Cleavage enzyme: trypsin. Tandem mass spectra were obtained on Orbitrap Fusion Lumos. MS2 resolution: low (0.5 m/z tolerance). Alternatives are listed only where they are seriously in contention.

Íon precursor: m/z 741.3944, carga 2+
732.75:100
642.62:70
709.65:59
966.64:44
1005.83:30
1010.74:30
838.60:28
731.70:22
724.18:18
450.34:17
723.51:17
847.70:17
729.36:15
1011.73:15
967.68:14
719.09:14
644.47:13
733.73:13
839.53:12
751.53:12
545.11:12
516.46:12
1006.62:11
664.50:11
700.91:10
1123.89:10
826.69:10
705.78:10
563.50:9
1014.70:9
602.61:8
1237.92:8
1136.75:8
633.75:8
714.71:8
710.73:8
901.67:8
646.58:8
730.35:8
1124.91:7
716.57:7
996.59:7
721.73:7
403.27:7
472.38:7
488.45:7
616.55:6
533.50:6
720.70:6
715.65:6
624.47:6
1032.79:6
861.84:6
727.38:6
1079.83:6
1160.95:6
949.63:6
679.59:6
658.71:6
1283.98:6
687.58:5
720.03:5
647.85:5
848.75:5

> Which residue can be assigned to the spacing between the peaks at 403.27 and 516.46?
Observed 113.19, residue mass 113.08, matched to leucine or isoleucine (L/I).

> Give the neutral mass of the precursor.
Neutral mass = 2 × (m/z − 1.00728) = 1480.774 Da.

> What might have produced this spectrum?
VVFGIQSSTLQM[+15.9949]R, 99%

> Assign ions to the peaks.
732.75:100 precursor-H2O++
642.62:70 y11++
709.65:59 n/a
966.64:44 y8
1005.83:30 n/a
1010.74:30 n/a
838.60:28 y7
731.70:22 n/a
724.18:18 n/a
450.34:17 y3
723.51:17 n/a
847.70:17 n/a
729.36:15 n/a
1011.73:15 n/a
967.68:14 y8 isotope
719.09:14 n/a
644.47:13 b6
733.73:13 n/a
839.53:12 y7 isotope
751.53:12 y6
545.11:12 n/a
516.46:12 b5
1006.62:11 n/a
664.50:11 y5
700.91:10 n/a
1123.89:10 n/a
826.69:10 n/a
705.78:10 n/a
563.50:9 y4
1014.70:9 b10-H2O
602.61:8 n/a
1237.92:8 n/a
1136.75:8 y10
633.75:8 n/a
714.71:8 n/a
710.73:8 n/a
901.67:8 b9-H2O
646.58:8 n/a
730.35:8 n/a
1124.91:7 n/a
716.57:7 n/a
996.59:7 n/a
721.73:7 n/a
403.27:7 b4
472.38:7 n/a
488.45:7 a5
616.55:6 a6
533.50:6 n/a
720.70:6 n/a
715.65:6 n/a
624.47:6 n/a
1032.79:6 b10
861.84:6 n/a
727.38:6 n/a
1079.83:6 y9
1160.95:6 n/a
949.63:6 y8-NH3
679.59:6 n/a
658.71:6 n/a
1283.98:6 n/a
687.58:5 n/a
720.03:5 n/a
647.85:5 n/a
848.75:5 n/a

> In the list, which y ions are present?
y3, y4, y5, y6, y7, y8, y9, y10 and y11.

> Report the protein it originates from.
Phosphotransferase (SELMODRAFT_441916, D8RNR5), residues 382 to 394; number of other genes with the same peptide: 1.

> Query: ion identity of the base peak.
m/z 732.75 is identified as precursor-H2O++, representing the whole peptide after loss of water.

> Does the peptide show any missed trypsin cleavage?
No missed cleavages.